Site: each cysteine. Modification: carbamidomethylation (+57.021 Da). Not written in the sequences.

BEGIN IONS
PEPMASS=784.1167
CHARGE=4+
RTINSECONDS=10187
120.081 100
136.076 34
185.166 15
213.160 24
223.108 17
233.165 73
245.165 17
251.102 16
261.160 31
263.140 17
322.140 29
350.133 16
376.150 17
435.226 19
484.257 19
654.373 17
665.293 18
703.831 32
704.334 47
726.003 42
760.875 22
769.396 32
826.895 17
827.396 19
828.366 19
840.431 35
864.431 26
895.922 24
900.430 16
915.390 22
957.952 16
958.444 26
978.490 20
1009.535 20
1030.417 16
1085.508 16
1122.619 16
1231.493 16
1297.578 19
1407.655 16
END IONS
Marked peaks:
ion	m/z
y4	484.26
y6	654.37
y7	769.40
y8	840.43
y10	1085.51
y27³⁺	958.44
b2	261.16
a2	233.17
SYA internal	322.14
LSYA internal	435.23
immonium F	120.08
immonium Y	136.08
Plausible peptides:
1. FLSYALIDPSHEGTAEGMENMADAVTHAR, 0.60

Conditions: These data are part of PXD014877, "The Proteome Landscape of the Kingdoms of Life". Sample conditions: organism: Gallus gallus; fraction: high-pH fraction 7. Protein cleavage by trypsin. Fragmentation: HCD; instrument: Q Exactive.